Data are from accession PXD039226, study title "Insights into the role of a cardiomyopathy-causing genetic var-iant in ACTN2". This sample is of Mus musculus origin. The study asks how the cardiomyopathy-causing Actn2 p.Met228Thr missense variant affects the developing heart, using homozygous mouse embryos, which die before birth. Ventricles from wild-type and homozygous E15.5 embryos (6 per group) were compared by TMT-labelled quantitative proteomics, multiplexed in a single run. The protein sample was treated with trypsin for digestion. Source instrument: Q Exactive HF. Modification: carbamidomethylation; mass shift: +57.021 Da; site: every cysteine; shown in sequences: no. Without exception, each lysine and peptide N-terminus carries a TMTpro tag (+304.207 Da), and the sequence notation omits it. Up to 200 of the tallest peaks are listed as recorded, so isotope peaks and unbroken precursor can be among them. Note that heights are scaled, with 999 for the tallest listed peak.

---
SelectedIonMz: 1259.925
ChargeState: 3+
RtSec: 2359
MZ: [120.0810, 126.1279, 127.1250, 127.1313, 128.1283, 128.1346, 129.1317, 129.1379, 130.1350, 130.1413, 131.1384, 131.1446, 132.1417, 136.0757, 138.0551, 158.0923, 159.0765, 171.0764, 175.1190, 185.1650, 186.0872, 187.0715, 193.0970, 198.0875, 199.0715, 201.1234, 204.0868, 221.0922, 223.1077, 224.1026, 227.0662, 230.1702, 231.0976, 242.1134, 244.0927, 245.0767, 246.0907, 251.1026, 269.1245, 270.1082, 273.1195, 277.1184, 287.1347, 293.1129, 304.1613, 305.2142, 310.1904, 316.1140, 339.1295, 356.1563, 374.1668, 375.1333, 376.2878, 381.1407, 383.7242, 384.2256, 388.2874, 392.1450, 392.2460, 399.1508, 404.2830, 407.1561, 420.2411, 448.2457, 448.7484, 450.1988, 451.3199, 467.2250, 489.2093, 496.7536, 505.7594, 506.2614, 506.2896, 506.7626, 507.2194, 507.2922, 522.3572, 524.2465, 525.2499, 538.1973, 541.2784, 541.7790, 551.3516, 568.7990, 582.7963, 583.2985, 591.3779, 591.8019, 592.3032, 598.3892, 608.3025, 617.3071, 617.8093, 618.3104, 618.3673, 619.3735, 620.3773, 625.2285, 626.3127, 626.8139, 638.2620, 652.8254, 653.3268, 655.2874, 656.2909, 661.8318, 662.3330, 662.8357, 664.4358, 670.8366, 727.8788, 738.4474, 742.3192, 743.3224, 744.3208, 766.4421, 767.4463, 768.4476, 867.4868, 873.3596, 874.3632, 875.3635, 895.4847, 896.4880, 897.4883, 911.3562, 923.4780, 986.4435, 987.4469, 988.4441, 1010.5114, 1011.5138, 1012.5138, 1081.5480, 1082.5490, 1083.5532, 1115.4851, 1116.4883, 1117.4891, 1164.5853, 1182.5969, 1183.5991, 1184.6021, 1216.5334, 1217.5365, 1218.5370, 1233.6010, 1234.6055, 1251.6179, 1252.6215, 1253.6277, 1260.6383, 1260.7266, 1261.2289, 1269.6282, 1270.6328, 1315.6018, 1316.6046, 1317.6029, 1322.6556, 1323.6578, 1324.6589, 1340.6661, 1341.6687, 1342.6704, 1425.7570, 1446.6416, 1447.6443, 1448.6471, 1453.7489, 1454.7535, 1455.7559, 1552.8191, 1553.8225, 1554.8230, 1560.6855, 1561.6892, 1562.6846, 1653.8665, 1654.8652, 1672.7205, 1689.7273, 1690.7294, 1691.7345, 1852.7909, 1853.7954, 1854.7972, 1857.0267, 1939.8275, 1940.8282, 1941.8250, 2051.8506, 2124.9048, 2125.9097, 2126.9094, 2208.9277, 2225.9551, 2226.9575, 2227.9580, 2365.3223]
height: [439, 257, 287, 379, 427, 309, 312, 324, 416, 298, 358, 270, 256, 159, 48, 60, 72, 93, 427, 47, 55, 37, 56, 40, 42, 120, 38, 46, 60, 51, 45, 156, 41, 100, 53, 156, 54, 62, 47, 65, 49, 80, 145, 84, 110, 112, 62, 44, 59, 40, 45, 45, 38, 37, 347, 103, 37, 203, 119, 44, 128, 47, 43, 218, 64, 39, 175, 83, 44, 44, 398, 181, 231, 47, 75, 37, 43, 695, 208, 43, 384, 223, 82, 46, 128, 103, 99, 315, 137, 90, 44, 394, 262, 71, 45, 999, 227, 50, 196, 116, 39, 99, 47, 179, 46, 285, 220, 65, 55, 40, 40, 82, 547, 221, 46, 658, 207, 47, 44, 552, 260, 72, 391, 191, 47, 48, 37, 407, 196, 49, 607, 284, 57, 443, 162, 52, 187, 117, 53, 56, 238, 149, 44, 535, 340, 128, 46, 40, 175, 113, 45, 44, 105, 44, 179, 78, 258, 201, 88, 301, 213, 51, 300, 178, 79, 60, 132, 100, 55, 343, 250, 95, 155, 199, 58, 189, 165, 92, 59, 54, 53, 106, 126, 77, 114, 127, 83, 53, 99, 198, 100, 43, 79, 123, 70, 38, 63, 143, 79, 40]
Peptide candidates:
1. SNLFEDATSALVTGQSYENMVTEIMSMGYER: 0.99
PTMs: only the fixed ones; Elemental formula: C155[13C]7H254N38[15N]2O57S3; Calculated monoisotopic mass: 3776.7544 Da; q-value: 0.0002; Source protein: UV excision repair protein RAD23 homolog B (Rad23b, P54728); Observed mass: 3776.753 Da
Peak assignments:
120.0810  imm(F)
126.1279  reporter ion
127.1250  reporter ion
127.1313  reporter ion
128.1283  reporter ion
128.1346  reporter ion
129.1317  reporter ion
129.1379  reporter ion
130.1350  reporter ion
130.1413  reporter ion
131.1384  reporter ion
131.1446  reporter ion
132.1417  reporter ion
136.0757  imm(Y)
158.0923  y1-NH3
159.0765  int SA
175.1190  y1
186.0872  int GQ
187.0715  int DA
193.0970  int GY-CO
201.1234  int VT
221.0922  int GY
223.1077  int SY-CO
227.0662  int ED-H2O
231.0976  int TE
244.0927  int EN
245.0767  int ED
246.0907  int NM
251.1026  int SY
273.1195  int GQS
277.1184  int FE
287.1347  y2-NH3
293.1129  int YE
304.1613  y2
305.2142  whole tag
316.1140  int EDA
374.1668  int TGQS
375.1333  int ENM
392.1450  int FED
392.2460  b1
407.1561  int YEN
450.1988  y3-NH3
467.2250  y3
506.2896  b2
507.2194  y4-NH3
507.2922  b2 M+1
524.2465  y4
525.2499  y4 M+1
538.1973  int YENM
591.3779  a3
619.3735  b3
620.3773  b3 M+1
638.2620  y5-NH3
655.2874  y5
656.2909  y5 M+1
738.4474  a4
742.3192  y6
743.3224  y6 M+1
744.3208  y6 M+2
766.4421  b4
767.4463  b4 M+1
768.4476  b4 M+2
867.4868  a5
873.3596  y7
874.3632  y7 M+1
875.3635  y7 M+2
895.4847  b5
896.4880  b5 M+1
897.4883  b5 M+2
986.4435  y8
987.4469  y8 M+1
988.4441  y8 M+2
1010.5114  b6
1011.5138  b6 M+1
1012.5138  b6 M+2
1081.5480  b7
1082.5490  b7 M+1
1083.5532  b7 M+2
1115.4851  y9
1116.4883  y9 M+1
1117.4891  y9 M+2
1164.5853  b8-H2O
1182.5969  b8
1183.5991  b8 M+1
1184.6021  b8 M+2
1216.5334  y10
1217.5365  y10 M+1
1218.5370  y10 M+2
1251.6179  b9-H2O
1252.6215  b9-H2O M+1
1253.6277  b9-H2O M+2
1269.6282  b9
1270.6328  b9 M+1
1315.6018  y11
1316.6046  y11 M+1
1317.6029  y11 M+2
1322.6556  b10-H2O
1323.6578  b10-H2O M+1
1324.6589  b10-H2O M+2
1340.6661  b10
1341.6687  b10 M+1
1342.6704  b10 M+2
1425.7570  a11
1446.6416  y12
1447.6443  y12 M+1
1448.6471  y12 M+2
1453.7489  b11
1454.7535  b11 M+1
1455.7559  b11 M+2
1552.8191  b12
1553.8225  b12 M+1
1554.8230  b12 M+2
1560.6855  y13
1561.6892  y13 M+1
1562.6846  y13 M+2
1653.8665  b13
1654.8652  b13 M+1
1689.7273  y14
1690.7294  y14 M+1
1691.7345  y14 M+2
1852.7909  y15
1853.7954  y15 M+1
1854.7972  y15 M+2
1939.8275  y16
1940.8282  y16 M+1
1941.8250  y16 M+2
2124.9048  y18
2125.9097  y18 M+1
2126.9094  y18 M+2
2208.9277  y19-NH3
2225.9551  y19
2226.9575  y19 M+1
2227.9580  y19 M+2